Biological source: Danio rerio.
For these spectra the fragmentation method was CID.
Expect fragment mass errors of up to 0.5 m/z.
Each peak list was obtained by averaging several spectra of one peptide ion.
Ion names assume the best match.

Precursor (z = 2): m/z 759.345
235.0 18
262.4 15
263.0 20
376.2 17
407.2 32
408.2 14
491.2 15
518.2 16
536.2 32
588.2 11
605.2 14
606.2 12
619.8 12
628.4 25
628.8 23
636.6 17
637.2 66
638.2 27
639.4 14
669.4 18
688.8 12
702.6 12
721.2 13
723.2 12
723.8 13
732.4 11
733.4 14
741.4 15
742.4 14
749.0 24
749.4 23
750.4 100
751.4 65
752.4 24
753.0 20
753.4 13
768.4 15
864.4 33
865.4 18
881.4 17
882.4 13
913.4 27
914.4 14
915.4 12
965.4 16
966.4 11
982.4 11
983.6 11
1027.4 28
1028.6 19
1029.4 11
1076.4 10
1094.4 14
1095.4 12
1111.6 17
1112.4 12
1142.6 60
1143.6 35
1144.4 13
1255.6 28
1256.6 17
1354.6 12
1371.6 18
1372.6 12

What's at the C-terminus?
Lysine, i.e. K.

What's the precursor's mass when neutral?
1516.675 Da, calculated as (m/z − 1.00728) × 2.

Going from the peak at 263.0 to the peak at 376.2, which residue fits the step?
Subtraction gives 113.2, which matches the residue mass of leucine or isoleucine (L/I) (113.1).

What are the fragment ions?
637.2 y(5), 1142.6 y(9), 1143.6 y(9) M+1, 864.4 b(7)-NH3, 407.2 y(3), 536.2 y(4), 1027.4 y(8), 1255.6 y(10), 638.2 y(5) M+1, 913.4 y(7), 628.4 y(10)²⁺, 263.0 b(2), 1028.6 y(8) M+1, 1371.6 b(11), 865.4 b(7)-NH3 M+1, 376.2 b(3), 1256.6 y(10) M+1, 881.4 b(7), 1111.6 b(9), 518.2 y(4)-H2O, 965.4 b(8)-NH3, 491.2 b(4), 768.4 b(6), 1094.4 b(9)-NH3, 605.2 b(5), 914.4 y(7) M+1, 1112.4 b(9) M+1, 1372.6 b(11) M+1, 1095.4 b(9)-NH3 M+1, 1354.6 b(11)-NH3, 982.4 b(8), 966.4 b(8)-NH3 M+1, 732.4 y(6)-H2O, 588.2 b(5)-NH3

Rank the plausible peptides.
DFIDNYLTEMEK (very high)

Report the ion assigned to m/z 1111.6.
m/z 1111.6 is labelled b(9), which refers to the first 9 residues (DFIDNYLTE), charge 1+.

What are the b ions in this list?
b2, b3, b4, b5, b6, b7, b8, b9 and b11.

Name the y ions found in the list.
y3, y4, y5, y7, y8, y9 and y10.